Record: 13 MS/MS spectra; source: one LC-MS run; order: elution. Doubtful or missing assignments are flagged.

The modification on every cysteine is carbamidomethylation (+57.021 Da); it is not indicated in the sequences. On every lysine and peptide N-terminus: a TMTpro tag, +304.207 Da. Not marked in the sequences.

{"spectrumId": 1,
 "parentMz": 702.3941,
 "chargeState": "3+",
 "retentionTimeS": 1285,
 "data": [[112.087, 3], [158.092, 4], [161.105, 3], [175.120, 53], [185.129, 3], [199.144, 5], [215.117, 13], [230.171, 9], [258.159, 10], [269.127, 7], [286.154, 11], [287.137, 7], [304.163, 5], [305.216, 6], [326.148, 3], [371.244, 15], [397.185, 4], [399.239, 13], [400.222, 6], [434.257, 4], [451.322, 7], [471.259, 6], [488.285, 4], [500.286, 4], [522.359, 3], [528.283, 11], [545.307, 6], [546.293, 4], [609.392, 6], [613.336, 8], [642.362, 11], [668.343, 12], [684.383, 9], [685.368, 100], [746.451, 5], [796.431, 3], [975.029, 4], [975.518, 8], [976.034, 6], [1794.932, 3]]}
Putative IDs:
- EQKDEASEEK: 0.90
Protein's organism: Mus musculus
Observed mass: 2104.160 Da
Peak identities:
ion	m/z
tag ion	305.216
b1	434.257
y1	451.322
y4	796.431

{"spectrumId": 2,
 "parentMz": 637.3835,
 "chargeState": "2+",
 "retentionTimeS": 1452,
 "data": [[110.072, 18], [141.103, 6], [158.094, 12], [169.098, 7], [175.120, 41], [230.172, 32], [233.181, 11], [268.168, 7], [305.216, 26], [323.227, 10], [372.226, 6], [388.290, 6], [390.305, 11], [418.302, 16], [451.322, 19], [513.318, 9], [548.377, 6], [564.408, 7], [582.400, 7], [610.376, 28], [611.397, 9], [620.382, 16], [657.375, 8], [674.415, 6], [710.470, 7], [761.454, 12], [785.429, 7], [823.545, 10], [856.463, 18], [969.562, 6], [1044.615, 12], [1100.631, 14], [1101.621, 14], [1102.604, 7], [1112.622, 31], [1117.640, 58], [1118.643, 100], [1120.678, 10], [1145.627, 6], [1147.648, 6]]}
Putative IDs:
- LAQGSPAVAR: 0.99
Protein's organism: Mus musculus
Observed mass: 1272.752 Da
Peak identities:
ion	m/z
y1-NH3	158.094
y1	175.120
internal PAV	268.168
tag ion	305.216
a1	390.305
b1	418.302
y5	513.318
y7	657.375
b4	674.415
b5	761.454
y8	785.429
y9	856.463

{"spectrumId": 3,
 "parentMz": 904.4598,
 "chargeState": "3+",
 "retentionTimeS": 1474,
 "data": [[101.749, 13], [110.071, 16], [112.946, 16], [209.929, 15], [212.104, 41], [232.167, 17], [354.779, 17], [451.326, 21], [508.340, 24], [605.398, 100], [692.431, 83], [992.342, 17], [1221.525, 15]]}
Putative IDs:
- HTAFNFDGAHPVFCNSPGK: 0.60
Observed mass: 2710.358 Da
Peak identities:
ion	m/z
Imm-H	110.071
y1	451.326
y2	508.340
y3	605.398
y4	692.431

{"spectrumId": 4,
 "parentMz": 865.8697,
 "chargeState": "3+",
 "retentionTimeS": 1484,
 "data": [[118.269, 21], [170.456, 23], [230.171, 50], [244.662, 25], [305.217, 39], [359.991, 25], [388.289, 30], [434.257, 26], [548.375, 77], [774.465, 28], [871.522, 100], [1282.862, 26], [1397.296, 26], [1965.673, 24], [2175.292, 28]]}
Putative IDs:
- EVKPETKPPEPK: 0.90
Protein's organism: Mus musculus
Observed mass: 2594.587 Da
Peak identities:
ion	m/z
b1	434.257
y2	548.375
y4	774.465
y5	871.522

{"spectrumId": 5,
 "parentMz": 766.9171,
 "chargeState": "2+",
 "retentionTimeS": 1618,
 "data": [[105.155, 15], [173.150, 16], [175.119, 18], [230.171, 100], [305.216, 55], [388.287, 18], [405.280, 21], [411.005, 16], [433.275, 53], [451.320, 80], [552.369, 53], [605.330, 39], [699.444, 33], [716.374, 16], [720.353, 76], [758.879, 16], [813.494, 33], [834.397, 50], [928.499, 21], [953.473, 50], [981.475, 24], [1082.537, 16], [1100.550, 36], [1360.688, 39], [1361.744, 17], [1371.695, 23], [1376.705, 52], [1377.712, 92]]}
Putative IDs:
- QGDDNFTK: 0.99
Protein's organism: Mus musculus
Observed mass: 1531.820 Da
Peak identities:
ion	m/z
tag ion	305.216
a1	405.280
b1	433.275
y1	451.320
y2	552.369
b3	605.330
y3	699.444
b4	720.353
y4	813.494
b5	834.397
y5	928.499
a6	953.473
b6	981.475
y7-H2O	1082.537
y7	1100.550

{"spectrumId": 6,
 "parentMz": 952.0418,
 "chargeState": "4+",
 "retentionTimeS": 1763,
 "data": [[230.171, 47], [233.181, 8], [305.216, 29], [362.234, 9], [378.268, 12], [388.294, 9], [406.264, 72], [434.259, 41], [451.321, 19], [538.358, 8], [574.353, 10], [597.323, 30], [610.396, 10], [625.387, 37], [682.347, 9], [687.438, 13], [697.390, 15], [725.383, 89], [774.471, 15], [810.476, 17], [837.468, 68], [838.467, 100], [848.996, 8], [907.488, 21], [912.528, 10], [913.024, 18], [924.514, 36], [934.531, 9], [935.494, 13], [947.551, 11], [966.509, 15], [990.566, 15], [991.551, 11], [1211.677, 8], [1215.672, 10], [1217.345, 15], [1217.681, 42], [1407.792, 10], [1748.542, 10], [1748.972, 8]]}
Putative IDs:
- TPALSPQRPLTTQQPQSGTLKEPDSSK: 0.90
Protein's organism: Mus musculus
Observed mass: 3804.138 Da
Peak identities:
ion	m/z
tag ion	305.216
a1	378.268
b1	406.264
y1	451.321
y2	538.358
b3	574.353
y3	625.387
b4	687.438
b5	774.471
y5	837.468
b14^2	912.528
b14^2 iso1	913.024
y6	966.509
y13^2	991.551

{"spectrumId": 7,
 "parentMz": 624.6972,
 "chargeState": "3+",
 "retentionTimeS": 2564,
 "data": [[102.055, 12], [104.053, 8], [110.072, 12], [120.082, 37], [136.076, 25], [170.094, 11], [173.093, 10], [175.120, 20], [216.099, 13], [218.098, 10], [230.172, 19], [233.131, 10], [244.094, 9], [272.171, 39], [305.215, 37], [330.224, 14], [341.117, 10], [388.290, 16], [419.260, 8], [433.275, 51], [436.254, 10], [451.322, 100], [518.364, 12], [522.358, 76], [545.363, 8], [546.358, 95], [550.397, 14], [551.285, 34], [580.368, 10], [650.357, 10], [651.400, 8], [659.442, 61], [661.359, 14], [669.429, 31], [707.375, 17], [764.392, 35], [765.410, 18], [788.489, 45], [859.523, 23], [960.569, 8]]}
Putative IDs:
- QLIEATNEFAK: 0.99
Protein's organism: Mus musculus
Observed mass: 1871.070 Da
Peak identities:
ion	m/z
Imm-E	102.055
Imm-F	120.082
internal AT	173.093
internal TN	216.099
internal NE	244.094
tag ion	305.215
b1	433.275
y1	451.322
a2	518.364
y2	522.358
b2	546.358
b3	659.442
y3	669.429
b4	788.489
b5	859.523
b6	960.569

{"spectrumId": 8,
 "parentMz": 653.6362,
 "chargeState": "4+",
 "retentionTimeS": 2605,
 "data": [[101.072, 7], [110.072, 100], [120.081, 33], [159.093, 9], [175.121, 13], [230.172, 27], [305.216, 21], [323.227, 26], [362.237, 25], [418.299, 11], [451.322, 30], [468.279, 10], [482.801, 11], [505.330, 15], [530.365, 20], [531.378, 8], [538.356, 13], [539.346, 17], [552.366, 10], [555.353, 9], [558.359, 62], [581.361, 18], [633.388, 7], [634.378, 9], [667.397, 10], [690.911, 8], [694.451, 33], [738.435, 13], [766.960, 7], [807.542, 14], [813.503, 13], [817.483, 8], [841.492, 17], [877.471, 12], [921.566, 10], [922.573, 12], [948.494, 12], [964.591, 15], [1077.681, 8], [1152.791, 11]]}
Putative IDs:
- GPVPWHTINLDLPPYKR: 0.99
Protein's organism: Mus musculus
Observed mass: 2610.516 Da
Peak identities:
ion	m/z
Imm-H	110.072
Imm-W	159.093
y1	175.121
tag ion	305.216
b1	362.237
y5^2	482.801
a3	530.365
y6^2	539.346
b3	558.359
y10^2	766.960
y11^2	817.483
b5	841.492
y5	964.591
y6	1077.681

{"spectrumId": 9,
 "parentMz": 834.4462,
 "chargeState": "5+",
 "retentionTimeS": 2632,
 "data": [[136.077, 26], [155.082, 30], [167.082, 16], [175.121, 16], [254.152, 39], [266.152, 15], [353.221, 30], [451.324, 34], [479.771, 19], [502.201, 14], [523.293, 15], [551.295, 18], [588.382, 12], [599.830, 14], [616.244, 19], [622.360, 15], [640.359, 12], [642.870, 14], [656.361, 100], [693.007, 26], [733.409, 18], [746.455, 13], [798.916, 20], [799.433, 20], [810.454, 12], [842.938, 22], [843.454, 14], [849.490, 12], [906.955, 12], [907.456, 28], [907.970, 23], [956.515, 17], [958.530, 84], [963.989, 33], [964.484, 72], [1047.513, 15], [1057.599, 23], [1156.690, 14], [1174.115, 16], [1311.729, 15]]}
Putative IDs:
- RPHDYQPLPGMSENPSVYVPGVVSTVVPDSAHK: 0.90
Protein's organism: Mus musculus
Observed mass: 4167.195 Da
Peak identities:
ion	m/z
Imm-Y	136.077
internal PG	155.082
internal VPG	254.152
internal VPGV	353.221
y1	451.324
y6^2	479.771
internal PGMSE	502.201
b6^2	551.295
y2	588.382
b7^2	599.830
internal PGMSEN	616.244
b8^2	656.361
b10^2	733.409
y4	746.455
b11^2	798.916
b4	810.454
y5-H2O	843.454
b13^2	906.955
b5-NH3	956.515
y6	958.530
b14^2	963.989
b14^2 iso1	964.484
b16-NH3^2	1047.513
y7	1057.599
y8	1156.690
b8	1311.729

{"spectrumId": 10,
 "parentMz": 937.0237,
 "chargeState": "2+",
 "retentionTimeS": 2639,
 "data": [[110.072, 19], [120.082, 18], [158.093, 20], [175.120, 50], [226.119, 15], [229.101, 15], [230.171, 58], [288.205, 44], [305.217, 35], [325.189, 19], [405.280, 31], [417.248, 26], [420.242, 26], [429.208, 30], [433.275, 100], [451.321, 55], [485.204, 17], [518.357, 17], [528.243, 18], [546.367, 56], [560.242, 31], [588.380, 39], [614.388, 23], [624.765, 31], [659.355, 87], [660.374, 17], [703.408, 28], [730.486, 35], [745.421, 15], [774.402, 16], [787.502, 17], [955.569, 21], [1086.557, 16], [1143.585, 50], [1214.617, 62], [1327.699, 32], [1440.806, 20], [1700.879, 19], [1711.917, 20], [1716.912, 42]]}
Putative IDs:
- QLLAGPNTDLEELR: 0.99
Protein's organism: Mus musculus
Observed mass: 1872.033 Da
Peak identities:
ion	m/z
y1-NH3	158.093
y1	175.120
internal AGP	226.119
y2	288.205
tag ion	305.217
a1	405.280
y3	417.248
b1	433.275
a2	518.357
b2	546.367
b4	730.486
y6	774.402
b5	787.502
y9	1086.557
y10	1143.585
y11	1214.617
y12	1327.699
y13	1440.806

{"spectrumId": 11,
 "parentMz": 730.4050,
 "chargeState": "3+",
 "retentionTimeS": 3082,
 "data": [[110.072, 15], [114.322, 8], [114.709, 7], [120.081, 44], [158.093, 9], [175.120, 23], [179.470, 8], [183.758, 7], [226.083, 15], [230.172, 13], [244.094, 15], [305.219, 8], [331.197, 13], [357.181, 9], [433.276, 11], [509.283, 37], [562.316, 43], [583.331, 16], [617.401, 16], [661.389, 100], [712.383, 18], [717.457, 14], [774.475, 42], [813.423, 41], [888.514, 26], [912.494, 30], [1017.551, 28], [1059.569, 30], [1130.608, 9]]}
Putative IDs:
- QEVINELFVTEASHLR: 0.99
Protein's organism: Mus musculus
Observed mass: 2188.193 Da
Peak identities:
ion	m/z
Imm-H	110.072
Imm-F	120.081
y1-NH3	158.093
y1	175.120
internal NE-H2O	226.083
internal NE	244.094
internal INE	357.181
b1	433.276
b2	562.316
y5	583.331
b3	661.389
y6	712.383
b4	774.475
y7	813.423
b5	888.514
y8	912.494
b6	1017.551
y9	1059.569

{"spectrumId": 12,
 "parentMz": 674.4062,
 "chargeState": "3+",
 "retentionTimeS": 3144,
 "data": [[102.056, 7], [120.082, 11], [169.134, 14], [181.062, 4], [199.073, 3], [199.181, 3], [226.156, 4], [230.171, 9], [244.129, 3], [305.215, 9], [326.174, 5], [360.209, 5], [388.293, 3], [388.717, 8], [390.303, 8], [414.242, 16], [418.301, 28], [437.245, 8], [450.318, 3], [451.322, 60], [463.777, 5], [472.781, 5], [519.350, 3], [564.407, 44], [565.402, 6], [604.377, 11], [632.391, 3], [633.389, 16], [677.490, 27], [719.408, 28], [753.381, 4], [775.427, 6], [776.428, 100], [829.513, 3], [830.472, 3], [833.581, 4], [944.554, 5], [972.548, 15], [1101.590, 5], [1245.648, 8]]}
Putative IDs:
- IWDGPVESGVLLK: 0.99
Protein's organism: Mus musculus
Observed mass: 2020.197 Da
Peak identities:
ion	m/z
Imm-E	102.056
internal SGV	244.129
tag ion	305.215
internal PVE	326.174
a1	390.303
b1	418.301
y1	451.322
y2	564.407
b2	604.377
y3	677.490
b3	719.408
b4	776.428
y5	833.581
a6	944.554
b6	972.548
b7	1101.590
b9	1245.648

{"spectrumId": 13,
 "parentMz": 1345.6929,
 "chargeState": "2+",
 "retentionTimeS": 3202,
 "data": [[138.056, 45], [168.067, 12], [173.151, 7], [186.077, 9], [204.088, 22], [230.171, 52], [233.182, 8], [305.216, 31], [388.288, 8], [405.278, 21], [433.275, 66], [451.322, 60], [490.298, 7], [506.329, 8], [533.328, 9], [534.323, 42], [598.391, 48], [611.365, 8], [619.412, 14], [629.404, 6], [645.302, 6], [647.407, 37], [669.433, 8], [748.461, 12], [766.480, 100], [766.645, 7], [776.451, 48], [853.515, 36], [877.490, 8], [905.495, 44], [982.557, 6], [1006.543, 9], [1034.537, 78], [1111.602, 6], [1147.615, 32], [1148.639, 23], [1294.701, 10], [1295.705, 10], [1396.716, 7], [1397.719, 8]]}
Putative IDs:
- QTLEEELFGNNEESPAFK: 0.90
Protein's organism: Mus musculus
Observed mass: 2689.371 Da
Peak identities:
ion	m/z
tag ion	305.216
a1	405.278
b1	433.275
y1	451.322
a2	506.329
b2	534.323
y2	598.391
a3	619.412
b3-H2O	629.404
b3	647.407
y3	669.433
a4	748.461
y4	766.480
b4	776.451
y5	853.515
b5	905.495
y6	982.557
a6	1006.543
b6	1034.537
y7	1111.602
b7	1147.615
b8	1294.701
b8 iso1	1295.705
y10	1396.716
y10 iso1	1397.719

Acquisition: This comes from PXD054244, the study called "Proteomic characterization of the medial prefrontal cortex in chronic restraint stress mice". The sample derives from Mus musculus. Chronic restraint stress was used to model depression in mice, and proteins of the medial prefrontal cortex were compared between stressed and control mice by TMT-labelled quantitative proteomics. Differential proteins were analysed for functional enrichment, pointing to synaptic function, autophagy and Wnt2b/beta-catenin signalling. Sample conditions: material: medial prefrontal cortex. The digest was prepared with trypsin. Tandem mass spectra were obtained on Orbitrap Fusion Lumos.